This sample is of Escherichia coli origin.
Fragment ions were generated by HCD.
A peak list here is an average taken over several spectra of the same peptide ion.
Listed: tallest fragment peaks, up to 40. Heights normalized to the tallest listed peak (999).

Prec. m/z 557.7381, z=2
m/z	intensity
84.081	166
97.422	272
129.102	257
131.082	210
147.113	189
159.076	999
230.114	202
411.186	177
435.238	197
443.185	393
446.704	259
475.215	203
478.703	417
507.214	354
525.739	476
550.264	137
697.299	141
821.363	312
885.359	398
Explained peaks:
147.113	y(1)
435.238	y(3)
550.264	y(4)
697.299	y(5)
885.359	y(7)
443.185	y(7)^2+
478.703	y(8)^2+
507.214	y(9)^2+
159.076	b(2)
230.114	b(3)
129.102	y(1)-H2O
821.363	y(7)-CH4SO
411.186	y(7)-CH4SO^2+
446.704	y(8)-CH4SO^2+
475.215	y(9)-CH4SO^2+
131.082	a(2)
525.739	p-CH4SO^2+
84.081	imm. K-NH3
Top hit: TGAGMM(ox)DC(cam)KK (highly likely); or TGAGM(ox)MDC(cam)KK (less likely)
Same sequence; the site is what is uncertain.
Formula: C42H75N13O16S3
Calculated mass: 1113.4617 Da
Intensity explained: 95%
Backbone bonds with an ion: 7 of 9
Order not fixed by the main ion series: G4-M5, C8-K9